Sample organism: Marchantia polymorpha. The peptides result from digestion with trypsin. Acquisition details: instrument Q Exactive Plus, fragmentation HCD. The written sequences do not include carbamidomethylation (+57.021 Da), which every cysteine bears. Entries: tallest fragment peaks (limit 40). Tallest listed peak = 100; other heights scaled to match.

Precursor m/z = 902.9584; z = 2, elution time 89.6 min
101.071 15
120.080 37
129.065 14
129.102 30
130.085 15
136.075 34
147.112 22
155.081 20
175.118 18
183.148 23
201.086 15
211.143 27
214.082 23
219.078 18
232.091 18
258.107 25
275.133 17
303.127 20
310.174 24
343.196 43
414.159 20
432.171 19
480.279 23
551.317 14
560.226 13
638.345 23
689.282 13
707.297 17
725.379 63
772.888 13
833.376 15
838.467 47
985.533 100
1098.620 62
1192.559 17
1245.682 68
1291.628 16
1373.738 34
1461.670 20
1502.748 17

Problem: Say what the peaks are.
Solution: 985.533: y9; 1245.682: y11; 725.379: y7; 1098.620: y10; 838.467: y8; 120.080: Imm-F; 136.075: Imm-Y; 1373.738: y12; 129.102: y1-H2O; 258.107: EQ internal; 310.174: y2; 480.279: y4; 214.082: b3-H2O; 638.345: y6; 147.112: y1; 303.127: b4; 414.159: b5-H2O; 432.171: b5; 232.091: b3; 707.297: b7; 275.133: a4; 201.086: AE internal; 101.071: Imm-Q; 130.085: y1-NH3; 551.317: y5; 129.065: GA internal; 689.282: b7-H2O; 560.226: b6

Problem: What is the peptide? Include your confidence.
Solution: {"SSGAEQFLFISSAGIYK": 0.99}